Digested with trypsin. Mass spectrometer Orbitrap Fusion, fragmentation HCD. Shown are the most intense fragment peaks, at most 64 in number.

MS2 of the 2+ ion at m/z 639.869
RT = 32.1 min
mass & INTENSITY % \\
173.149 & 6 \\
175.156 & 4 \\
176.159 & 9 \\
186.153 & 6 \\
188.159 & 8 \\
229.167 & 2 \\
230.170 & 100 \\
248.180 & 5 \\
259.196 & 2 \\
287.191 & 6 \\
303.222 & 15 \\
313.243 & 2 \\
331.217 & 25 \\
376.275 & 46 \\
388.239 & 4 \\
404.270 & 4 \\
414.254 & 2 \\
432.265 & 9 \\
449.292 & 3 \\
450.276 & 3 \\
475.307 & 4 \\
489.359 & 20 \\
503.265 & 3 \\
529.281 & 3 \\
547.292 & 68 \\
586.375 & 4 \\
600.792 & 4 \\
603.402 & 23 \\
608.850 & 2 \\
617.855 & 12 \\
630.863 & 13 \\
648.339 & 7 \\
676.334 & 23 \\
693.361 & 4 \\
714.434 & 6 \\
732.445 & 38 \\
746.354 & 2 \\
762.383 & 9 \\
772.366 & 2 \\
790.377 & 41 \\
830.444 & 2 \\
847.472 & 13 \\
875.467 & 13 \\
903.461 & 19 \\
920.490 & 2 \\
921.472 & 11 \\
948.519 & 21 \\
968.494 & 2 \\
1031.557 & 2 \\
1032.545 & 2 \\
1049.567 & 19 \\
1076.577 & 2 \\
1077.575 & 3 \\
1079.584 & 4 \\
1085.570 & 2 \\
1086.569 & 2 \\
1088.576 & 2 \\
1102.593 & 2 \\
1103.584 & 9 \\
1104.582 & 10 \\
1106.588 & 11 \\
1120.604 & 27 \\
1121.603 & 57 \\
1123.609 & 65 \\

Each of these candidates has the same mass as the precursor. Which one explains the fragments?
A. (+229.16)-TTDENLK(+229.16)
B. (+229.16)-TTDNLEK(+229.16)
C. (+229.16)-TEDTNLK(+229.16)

Option: A; peptide: (+229.16)-TTDENLK(+229.16). The b and y ion matches total 12 for A, 8 for B and 8 for C.

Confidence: 99%
What each peak is: intact tag = 230.17, a(1) = 303.22, b(1) = 331.22, y(1) = 376.28, a(2) = 404.27, b(2)-H2O = 414.25, b(2) = 432.27, y(2) = 489.36, b(3)-H2O = 529.28, b(3) = 547.29, y(3)-NH3 = 586.38, y(3) = 603.40, precursor-H2O^2 = 630.86, a(4) = 648.34, b(4) = 676.33, y(4)-H2O = 714.43, y(4) = 732.45, a(5) = 762.38, b(5)-H2O = 772.37, b(5) = 790.38, y(5)-NH3 = 830.44, y(5) = 847.47, a(6) = 875.47, b(6) = 903.46, y(6) = 948.52